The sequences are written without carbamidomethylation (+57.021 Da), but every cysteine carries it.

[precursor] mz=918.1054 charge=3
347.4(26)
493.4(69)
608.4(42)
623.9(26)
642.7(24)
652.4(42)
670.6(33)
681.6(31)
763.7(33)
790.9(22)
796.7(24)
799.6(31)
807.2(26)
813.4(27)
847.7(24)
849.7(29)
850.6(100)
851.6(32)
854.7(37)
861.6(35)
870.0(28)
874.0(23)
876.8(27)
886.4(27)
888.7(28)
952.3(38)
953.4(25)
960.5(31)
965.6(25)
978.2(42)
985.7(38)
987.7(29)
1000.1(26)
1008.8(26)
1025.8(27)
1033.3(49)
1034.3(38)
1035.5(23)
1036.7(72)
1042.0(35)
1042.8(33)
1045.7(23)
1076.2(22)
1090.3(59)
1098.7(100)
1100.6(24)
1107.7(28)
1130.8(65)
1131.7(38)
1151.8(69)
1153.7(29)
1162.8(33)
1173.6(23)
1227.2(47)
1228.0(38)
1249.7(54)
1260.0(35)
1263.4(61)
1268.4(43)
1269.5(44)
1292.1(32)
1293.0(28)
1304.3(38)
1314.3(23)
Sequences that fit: unknown
Precursor neutral mass: 2751.294 Da

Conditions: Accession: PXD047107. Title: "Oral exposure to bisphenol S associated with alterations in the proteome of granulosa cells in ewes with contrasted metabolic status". The sample derives from Ovis aries. Experimental condition: strain: Ile-de-France; material: granulosa cells from preovulatory follicles; fraction: gel band 1. Protease used: trypsin. Tandem mass spectra were obtained on LTQ Orbitrap Velos. Fragment m/z values are accurate only to about 0.5.